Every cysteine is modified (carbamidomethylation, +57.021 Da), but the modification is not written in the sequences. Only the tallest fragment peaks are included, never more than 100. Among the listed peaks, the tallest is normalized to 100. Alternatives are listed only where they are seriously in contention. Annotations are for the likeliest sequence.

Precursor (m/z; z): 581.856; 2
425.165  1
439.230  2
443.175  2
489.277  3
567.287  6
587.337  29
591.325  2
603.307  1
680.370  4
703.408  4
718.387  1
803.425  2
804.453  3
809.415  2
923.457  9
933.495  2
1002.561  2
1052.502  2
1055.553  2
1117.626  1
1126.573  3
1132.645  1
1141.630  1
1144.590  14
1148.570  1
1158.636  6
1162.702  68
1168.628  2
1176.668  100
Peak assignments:
ion	m/z
y4	489.28
precursor	1162.70
Putative IDs:
1) ILRKYSNIR	0.60
2) other	0.40
Measured neutral mass: 1161.697 Da

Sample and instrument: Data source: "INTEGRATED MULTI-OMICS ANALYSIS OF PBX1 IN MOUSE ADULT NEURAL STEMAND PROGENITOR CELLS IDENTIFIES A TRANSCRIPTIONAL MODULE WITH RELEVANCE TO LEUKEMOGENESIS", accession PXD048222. Sample source (organism): Mus musculus. The protein sample was treated with trypsin for digestion. Instrument = timsTOF Pro 2. These are deconvoluted peaks, so an ion of higher charge, the precursor included, can appear at its 1+ m/z.